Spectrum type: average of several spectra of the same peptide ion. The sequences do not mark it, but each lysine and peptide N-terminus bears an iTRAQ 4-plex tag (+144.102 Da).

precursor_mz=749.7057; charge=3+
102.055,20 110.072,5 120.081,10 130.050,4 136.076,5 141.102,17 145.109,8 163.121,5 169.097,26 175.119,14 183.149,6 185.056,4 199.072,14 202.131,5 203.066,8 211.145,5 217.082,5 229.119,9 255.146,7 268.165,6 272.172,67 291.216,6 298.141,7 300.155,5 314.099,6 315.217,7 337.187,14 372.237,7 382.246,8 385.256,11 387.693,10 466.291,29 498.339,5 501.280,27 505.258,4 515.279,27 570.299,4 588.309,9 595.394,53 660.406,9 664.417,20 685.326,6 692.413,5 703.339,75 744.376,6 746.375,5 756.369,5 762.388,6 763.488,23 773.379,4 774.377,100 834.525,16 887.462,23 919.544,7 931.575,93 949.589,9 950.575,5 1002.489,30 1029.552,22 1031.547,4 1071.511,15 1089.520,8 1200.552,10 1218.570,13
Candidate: GLGESDALDSEPAVS[+79.9663]PLLPR [very strong]
Mods: phosphorylation on S15 | Elemental formula: C91[13C]3H156N24[15N]O36P | Monoisotopic mass: 2246.0953 Da | Explained intensity: 89% | Bond coverage: 17 of 19
Annotated peaks:
y1 175.12
y2 272.17
y3 385.26
y4 498.34
y5 595.39
y6 762.39
y9 1029.55
y9^2 515.28
b1 202.13
b2 315.22
b3 372.24
b4 501.28
b5 588.31
b6 703.34
b7 774.38
b8 887.46
b9 1002.49
b10 1089.52
b11 1218.57
y2-NH3 255.15
y6-H3PO4 664.42
y6-H2O 744.38
y7-H3PO4 763.49
y7-H3PO4^2 382.25
y8-H3PO4 834.53
y9-H3PO4 931.58
y9-H3PO4^2 466.29
b5-H2O 570.30
b6-H2O 685.33
b7-H2O 756.37
b10-H2O 1071.51
b11-H2O 1200.55
a7 746.38
int PA-CO 141.10
int PA 169.10
int PL-CO 183.15
int SD-H2O 185.06
int ES-H2O 199.07
int SD 203.07
int PL 211.15
int ES 217.08
int LD 229.12
int PAV 268.17
int EPA 298.14
int LGE 300.16
immonium E 102.06
cleaved tag 145.11

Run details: Material from Mus musculus was analysed. These are HCD spectra.